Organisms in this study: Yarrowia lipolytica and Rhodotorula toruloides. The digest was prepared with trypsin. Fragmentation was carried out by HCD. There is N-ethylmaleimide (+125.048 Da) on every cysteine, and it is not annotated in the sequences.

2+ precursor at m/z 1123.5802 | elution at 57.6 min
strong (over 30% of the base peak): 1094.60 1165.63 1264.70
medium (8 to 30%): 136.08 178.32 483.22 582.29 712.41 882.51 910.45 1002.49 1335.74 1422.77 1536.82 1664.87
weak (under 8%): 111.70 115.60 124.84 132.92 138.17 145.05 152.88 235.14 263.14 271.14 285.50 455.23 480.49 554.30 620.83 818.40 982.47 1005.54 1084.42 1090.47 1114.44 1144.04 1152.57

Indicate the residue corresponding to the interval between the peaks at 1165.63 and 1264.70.
Spacing 99.07 -> valine (V), residue mass 99.07.

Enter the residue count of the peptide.
The peptide is 22 residues long.

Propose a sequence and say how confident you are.
- VYYGVQNSAVAPDAVRPVAQAA [99%]

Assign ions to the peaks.
1094.60 [y11+], 1165.63 [y12+], 1264.70 [y13+], 1536.82 [y16+], 1335.74 [y14+], 1422.77 [y15+], 1664.87 [y17+], 882.51 [y9+], 483.22 [b4+], 712.41 [y7+], 136.08 [immonium Y], 582.29 [b5+], 1152.57 [b11+], 982.47 [b9+], 235.14 [a2+], 554.30 [a5+], 263.14 [b2+], 455.23 [a4+], 271.14 [y3-H2O+]

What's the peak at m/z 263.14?
What appears at m/z 263.14 is b2+, namely the first 2 residues (VY), charge 1+.

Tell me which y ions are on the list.
y7, y9, y11, y12, y13, y14, y15, y16 and y17.

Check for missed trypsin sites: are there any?
It has none.

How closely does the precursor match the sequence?
Calc. m/z 1123.5818, error -1.5 ppm.